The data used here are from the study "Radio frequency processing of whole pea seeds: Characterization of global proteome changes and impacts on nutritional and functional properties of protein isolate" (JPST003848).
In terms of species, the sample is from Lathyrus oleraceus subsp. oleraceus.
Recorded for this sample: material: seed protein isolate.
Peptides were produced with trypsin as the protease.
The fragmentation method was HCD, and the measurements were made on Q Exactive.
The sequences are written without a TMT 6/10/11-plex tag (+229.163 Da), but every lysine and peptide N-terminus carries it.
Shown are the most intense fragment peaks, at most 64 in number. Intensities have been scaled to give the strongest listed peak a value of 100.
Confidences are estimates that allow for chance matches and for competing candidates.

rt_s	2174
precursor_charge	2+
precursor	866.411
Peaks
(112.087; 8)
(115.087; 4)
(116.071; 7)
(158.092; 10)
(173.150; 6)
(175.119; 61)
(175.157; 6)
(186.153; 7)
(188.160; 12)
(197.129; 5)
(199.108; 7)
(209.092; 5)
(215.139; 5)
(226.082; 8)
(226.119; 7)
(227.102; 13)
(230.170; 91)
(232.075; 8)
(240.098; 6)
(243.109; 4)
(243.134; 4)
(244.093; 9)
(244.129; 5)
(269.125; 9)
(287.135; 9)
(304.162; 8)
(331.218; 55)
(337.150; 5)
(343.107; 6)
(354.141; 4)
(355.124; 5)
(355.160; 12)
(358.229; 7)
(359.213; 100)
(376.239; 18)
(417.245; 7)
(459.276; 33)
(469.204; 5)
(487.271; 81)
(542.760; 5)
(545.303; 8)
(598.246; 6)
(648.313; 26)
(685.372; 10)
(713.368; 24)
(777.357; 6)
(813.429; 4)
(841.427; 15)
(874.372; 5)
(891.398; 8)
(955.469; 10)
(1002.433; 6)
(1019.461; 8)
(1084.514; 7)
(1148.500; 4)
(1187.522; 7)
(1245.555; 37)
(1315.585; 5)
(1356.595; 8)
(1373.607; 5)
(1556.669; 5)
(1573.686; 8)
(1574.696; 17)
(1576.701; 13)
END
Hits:
1. EQPEQNECQLER (0.99)
Theoretical neutral mass: 1730.8097 Da; Backbone bonds with an ion: 11 of 11; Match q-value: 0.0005; Observed mass: 1730.807 Da; Residues whose order the peaks leave open: none
Identified fragments: 359.213 b1 | 230.170 intact tag | 487.271 b2 | 175.119 y1 | 331.218 a1 | 1245.555 y10 | 459.276 a2 | 648.313 y5 | 713.368 b4 | 841.427 b5 | 227.102 internal PE | 355.160 internal QPE | 158.092 y1-NH3 | 685.372 a4 | 955.469 b6 | 244.093 internal NE | 287.135 y2-NH3 | 232.075 internal CQ | 1019.461 y8 | 112.087 imm(R-NH3) | 1356.595 y11-NH3 | 891.398 y7 | 226.082 internal NE-H2O | 545.303 y4 | 304.162 y2 | 226.119 internal QP | 1084.514 b7 | 1187.522 b8 | 417.245 y3 | 199.108 internal PE-CO | 777.357 y6 | 598.246 internal PEQNE | 1002.433 y8-NH3 | 1315.585 b9 | 209.092 internal PE-H2O | 874.372 y7-NH3 | 469.204 internal PEQN | 215.139 internal LE-CO | 1373.607 y11 | 337.150 internal QPE-H2O | 243.109 internal QN | 813.429 a5 | 243.134 internal LE | 1148.500 y9